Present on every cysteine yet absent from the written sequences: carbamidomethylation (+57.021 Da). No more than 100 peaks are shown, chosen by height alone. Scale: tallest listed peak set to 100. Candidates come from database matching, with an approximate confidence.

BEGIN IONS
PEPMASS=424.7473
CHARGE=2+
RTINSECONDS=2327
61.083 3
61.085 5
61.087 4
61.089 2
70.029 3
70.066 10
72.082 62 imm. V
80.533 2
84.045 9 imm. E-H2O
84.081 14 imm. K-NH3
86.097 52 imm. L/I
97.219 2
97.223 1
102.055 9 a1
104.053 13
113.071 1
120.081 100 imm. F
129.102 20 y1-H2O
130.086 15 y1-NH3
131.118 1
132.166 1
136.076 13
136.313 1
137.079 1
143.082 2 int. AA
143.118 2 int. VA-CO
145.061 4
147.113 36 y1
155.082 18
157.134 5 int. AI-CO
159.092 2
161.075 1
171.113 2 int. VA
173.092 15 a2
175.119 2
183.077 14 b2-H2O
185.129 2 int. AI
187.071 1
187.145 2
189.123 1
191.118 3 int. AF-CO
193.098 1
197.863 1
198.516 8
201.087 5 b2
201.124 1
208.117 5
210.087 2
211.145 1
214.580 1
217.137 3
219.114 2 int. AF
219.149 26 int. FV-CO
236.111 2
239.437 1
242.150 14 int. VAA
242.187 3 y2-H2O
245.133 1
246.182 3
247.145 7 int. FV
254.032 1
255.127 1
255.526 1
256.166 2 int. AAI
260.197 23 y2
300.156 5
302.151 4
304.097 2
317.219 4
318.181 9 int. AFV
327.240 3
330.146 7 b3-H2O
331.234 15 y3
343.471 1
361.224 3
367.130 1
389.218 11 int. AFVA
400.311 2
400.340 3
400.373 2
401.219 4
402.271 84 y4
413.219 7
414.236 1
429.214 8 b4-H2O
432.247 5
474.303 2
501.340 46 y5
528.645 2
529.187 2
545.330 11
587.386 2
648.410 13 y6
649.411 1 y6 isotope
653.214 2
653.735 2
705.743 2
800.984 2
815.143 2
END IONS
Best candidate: EAFVAAIK
Conf.: 99%
PTMs: none; Mass error: -0.4 ppm; Share of listed intensity explained: 76%; Neutral mass: 847.480 Da; Order taken from the database: E1-A2
Probably co-isolated: DGMIDAVK, charge 2, m/z 424.71; its peaks: 246.182 y2, 304.097 b3, 317.219 y3, 432.247 y4, 545.330 y5

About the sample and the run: The sample analysed here came from Schistosoma mansoni. The sample: material: esophageal fragment; time: adult, 45 days after mouse infection. Digest: trypsin.